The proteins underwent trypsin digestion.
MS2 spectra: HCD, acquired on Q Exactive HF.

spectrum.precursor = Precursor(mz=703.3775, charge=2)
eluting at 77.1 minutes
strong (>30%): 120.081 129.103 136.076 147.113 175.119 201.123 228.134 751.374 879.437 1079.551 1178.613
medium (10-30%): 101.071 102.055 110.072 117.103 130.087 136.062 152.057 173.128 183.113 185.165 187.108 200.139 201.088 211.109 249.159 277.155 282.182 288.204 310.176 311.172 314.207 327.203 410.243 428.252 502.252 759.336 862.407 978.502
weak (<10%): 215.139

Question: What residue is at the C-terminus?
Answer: Arginine (R).

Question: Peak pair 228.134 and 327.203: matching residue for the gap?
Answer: Gap of 99.069 observed, consistent with residue mass 99.068 for valine (V).

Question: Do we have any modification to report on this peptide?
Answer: Negative.

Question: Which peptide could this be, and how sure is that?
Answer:
1. VQVTVQPSSTGFR - 99%

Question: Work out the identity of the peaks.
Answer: y(1) (175.119), y(7) (751.374), y(8) (879.437), y(9) (978.502), y(10) (1079.551), y(11) (1178.613), b(2) (228.134), b(3) (327.203), b(4) (428.252), y(8)-NH3 (862.407), b(2)-NH3 (211.109), b(3)-NH3 (310.176), b(4)-H2O (410.243), a(2) (200.139), VT-CO internal (173.128), VT-H2O internal (183.113), VT internal (201.123), immonium Q (101.071), immonium F (120.081)

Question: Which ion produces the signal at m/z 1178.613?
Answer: The signal at m/z 1178.613 is annotated y(11): the last 11 residues (VTVQPSSTGFR), charge 1+.

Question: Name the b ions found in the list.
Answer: b2, b3 and b4.

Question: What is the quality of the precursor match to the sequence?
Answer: The deviation from the calculated m/z of 703.3753 is +3.1 ppm.